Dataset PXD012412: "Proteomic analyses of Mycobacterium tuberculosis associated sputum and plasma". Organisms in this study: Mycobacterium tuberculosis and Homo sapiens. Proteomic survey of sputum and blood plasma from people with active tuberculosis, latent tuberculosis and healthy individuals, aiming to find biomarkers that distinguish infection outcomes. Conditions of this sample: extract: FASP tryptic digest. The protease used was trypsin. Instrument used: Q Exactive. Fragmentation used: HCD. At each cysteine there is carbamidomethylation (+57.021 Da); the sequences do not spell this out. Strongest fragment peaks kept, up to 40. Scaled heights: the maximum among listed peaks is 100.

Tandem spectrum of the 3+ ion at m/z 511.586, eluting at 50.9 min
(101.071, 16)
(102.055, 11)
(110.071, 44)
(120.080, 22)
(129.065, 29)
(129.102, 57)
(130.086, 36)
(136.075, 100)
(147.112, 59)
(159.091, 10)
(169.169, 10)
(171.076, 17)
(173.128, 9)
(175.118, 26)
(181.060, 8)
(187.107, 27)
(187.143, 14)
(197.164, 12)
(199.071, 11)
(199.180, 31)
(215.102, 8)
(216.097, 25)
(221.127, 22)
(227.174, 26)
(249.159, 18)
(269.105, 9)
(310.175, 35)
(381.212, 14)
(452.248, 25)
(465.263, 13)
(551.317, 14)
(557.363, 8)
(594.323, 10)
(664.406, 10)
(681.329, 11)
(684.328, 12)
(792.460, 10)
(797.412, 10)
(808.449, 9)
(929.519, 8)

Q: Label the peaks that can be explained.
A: 101.071 = imm. Q | 102.055 = imm. E | 110.071 = imm. H | 129.102 = y1-18 | 130.086 = y1-17 | 136.075 = imm. Y | 147.112 = y1 | 199.071 = b2-17 | 216.097 = b2 | 269.105 = internal-MH | 310.175 = y2 | 381.212 = y3 | 452.248 = y4 | 465.263 = y8^2 | 551.317 = y5 | 664.406 = y6 | 792.460 = y7 | 929.519 = y8

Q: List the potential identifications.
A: TNEQMHQLVAAYK
Estimated probability: 99%

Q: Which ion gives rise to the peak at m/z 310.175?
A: What appears at m/z 310.175 is y2, namely the last 2 residues (YK), charge 1+.

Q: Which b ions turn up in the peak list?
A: b2.